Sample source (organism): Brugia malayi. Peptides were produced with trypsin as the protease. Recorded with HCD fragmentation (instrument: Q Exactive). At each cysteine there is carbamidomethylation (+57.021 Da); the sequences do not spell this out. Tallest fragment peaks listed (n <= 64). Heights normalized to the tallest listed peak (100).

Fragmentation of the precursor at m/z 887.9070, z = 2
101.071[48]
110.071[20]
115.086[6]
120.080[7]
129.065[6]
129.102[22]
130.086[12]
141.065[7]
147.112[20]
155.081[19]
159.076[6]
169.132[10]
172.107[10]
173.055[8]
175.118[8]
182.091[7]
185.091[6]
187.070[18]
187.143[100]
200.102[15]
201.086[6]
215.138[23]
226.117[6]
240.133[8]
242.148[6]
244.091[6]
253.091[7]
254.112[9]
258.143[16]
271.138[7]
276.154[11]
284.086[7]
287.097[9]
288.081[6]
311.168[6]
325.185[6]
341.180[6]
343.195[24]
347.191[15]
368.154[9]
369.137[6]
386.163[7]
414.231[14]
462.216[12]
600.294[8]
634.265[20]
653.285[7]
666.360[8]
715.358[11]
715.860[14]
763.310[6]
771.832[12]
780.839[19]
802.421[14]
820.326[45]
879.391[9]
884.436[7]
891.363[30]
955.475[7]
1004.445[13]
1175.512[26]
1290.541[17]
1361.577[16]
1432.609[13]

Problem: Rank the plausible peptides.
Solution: TIQAADGNLAGEGDDAEK [firm, 99%]

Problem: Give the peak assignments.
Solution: imm(Q) 101.071, internal AG 129.065, y1-H2O 129.102, y1-NH3 130.086, y1 147.112, internal AD-CO 159.076, internal QA-CO 172.107, internal DG 173.055, internal AD 187.070, a2 187.143, internal QA 200.102, internal AE 201.086, b2 215.138, internal IQ 242.148, internal ADG 244.091, y2-H2O 258.143, internal QAA 271.138, y2 276.154, internal DGN 287.097, internal GDD 288.081, b3-H2O 325.185, b3 343.195, y3 347.191, internal QAAD 386.163, b4 414.231, y4 462.216, b6 600.294, y6 634.265, y7 763.310, y16-H2O^2 771.832, y16^2 780.839, y8 820.326, parent-NH3^2 879.391, b9 884.436, y9 891.363, b10 955.475, y10 1004.445, y12 1175.512, y13 1290.541, y14 1361.577, y15 1432.609

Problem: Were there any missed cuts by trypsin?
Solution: Zero missed sites.

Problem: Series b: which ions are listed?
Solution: b2, b3, b4, b6, b9 and b10.

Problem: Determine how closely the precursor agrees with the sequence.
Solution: The calculated m/z equals 887.9081; accordingly, the error equals -1.3 ppm.

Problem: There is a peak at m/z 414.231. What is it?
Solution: The peak at m/z 414.231 belongs to b4, i.e. the first 4 residues (TIQA), charge 1+.